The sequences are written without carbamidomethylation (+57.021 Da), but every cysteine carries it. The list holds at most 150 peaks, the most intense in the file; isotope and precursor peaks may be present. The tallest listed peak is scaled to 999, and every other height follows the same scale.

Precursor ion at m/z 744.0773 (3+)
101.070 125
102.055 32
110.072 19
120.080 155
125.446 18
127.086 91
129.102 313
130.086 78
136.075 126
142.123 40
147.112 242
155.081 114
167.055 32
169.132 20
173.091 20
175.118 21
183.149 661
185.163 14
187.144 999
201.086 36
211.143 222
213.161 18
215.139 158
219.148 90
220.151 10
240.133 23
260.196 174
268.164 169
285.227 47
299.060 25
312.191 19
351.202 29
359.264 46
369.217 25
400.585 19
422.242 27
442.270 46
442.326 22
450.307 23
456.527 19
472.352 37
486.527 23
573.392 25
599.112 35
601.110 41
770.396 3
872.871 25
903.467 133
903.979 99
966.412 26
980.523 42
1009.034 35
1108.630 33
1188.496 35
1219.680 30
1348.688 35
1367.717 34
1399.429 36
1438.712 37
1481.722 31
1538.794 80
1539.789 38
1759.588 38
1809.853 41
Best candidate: TIPLGPLTAEEKEDYTLVLK 99%
Chemical formula: C102H168N22O33 | Mass error: -1.9 ppm | Matched intensity: 74% | Bond coverage: 11 of 19 | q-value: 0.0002 | Protein match: Xaa-Pro aminopeptidase (HMPREF9195_01675, A0AA87NM14) | Location: 404-423 | Observed mass: 2229.210 Da | Order not shown by the fragments: T1-I2, G5-L7, T8-E11, E13-Y15
Matched peaks:
| m/z | ion |
|---|---|
| 187.144 | a_2 |
| 183.149 | internal IP-CO |
| 129.102 | y_1-H2O |
| 147.112 | y_1 |
| 211.143 | internal IP |
| 260.196 | y_2 |
| 268.164 | internal PLG |
| 215.139 | b_2 |
| 903.467 | y_16²⁺ |
| 136.075 | Imm-Y |
| 155.081 | internal GP |
| 127.086 | internal GP-CO |
| 1538.794 | y_13 |
| 130.086 | y_1-NH3 |
| 359.264 | y_3 |
| 980.523 | y_8 |
| 1539.789 | y_13+i |
| 472.352 | y_4 |
| 201.086 | internal AE |
| 1348.688 | y_11-H2O |
| 1108.630 | y_9 |
| 102.055 | Imm-E |
| 573.392 | y_5 |
| 173.091 | internal TA |
| 312.191 | b_3 |
| 213.161 | internal LV |
| 185.163 | internal LV-CO |

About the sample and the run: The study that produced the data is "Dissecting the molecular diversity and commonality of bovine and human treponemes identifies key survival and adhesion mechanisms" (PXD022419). The sample: material: cell pellet. The sample was digested using trypsin. The instrument was Q Exactive.